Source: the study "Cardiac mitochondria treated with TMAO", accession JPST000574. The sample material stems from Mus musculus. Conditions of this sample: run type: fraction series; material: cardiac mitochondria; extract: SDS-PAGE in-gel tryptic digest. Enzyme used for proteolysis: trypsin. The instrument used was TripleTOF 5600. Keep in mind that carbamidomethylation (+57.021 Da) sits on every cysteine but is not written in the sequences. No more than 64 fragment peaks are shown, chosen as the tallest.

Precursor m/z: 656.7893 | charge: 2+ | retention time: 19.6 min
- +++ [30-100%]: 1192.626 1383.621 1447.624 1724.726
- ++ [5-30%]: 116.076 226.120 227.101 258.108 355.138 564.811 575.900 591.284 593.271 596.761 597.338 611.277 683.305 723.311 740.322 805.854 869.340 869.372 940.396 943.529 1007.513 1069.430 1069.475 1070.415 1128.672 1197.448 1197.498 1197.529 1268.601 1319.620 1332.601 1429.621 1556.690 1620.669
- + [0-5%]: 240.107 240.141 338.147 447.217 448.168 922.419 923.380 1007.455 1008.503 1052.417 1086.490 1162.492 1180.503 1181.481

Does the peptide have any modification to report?
Yep: cyclisation to pyroglutamate on the N-terminus.

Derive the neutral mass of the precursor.
1311.564 Da, which is the difference m/z − 1.00728 multiplied by 2.

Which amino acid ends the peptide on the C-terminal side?
Proline, P.

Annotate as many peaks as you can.
611.277 b5, 740.322 b6, 869.372 b7, 940.396 b8, 1069.430 b9, 1197.498 b10, 226.120 y2-18, 227.101 y2-17, 1069.475 y9-18, 593.271 b5-18, 923.380 b8-17, 1052.417 b9-17

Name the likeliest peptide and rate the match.
[Gln->pyro-Glu]-QNEKQEEAEQP
Posterior probability: 0.99

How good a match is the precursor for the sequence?
The error is +4.7 ppm, given a calculated m/z of 656.7862.

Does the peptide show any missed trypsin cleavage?
1 (after K4).

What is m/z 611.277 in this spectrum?
m/z 611.277 corresponds to b5, i.e. the first 5 residues (QNEKQ), charge 1+.